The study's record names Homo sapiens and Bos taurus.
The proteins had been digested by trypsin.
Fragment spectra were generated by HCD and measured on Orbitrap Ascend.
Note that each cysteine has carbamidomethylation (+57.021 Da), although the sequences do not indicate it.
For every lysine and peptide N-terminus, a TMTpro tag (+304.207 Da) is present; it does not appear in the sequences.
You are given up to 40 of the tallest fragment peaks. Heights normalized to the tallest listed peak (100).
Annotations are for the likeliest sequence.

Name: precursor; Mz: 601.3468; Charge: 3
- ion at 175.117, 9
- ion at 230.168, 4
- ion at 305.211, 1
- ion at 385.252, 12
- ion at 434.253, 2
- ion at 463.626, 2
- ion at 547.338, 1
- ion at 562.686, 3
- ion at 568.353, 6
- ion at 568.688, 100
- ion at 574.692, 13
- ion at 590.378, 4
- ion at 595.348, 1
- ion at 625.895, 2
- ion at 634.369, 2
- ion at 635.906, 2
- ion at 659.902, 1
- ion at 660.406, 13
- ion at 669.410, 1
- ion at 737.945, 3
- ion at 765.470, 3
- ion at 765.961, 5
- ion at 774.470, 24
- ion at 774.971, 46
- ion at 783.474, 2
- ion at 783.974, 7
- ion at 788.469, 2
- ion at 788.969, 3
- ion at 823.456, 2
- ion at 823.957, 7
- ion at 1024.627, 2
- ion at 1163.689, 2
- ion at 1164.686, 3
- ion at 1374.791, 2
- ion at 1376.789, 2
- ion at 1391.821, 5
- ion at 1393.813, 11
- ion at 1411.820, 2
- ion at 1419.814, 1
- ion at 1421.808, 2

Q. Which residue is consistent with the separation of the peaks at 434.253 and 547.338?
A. The interval measures 113.085 and matches leucine or isoleucine (L/I), residue mass 113.084.

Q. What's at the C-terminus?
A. Arginine [R].

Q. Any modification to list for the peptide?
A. Modified: yes (phosphorylation on S7).

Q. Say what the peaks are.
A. 175.117 is y(1) | 305.211 is whole tag | 385.252 is y(3) | 434.253 is b(1) | 547.338 is b(2) | 568.688 is parent-H3PO4^3 | 590.378 is b(5)^2 | 595.348 is parent-H2O^3 | 625.895 is b(6)^2 | 634.369 is b(3) | 635.906 is y(9)-H3PO4^2 | 660.406 is b(7)-H3PO4^2 | 765.470 is b(9)-H3PO4^2

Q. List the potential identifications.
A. ELSLKAS(ph)PLR, 0.99

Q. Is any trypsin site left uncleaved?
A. The missed-cleavage count is 1, with no cut after K5.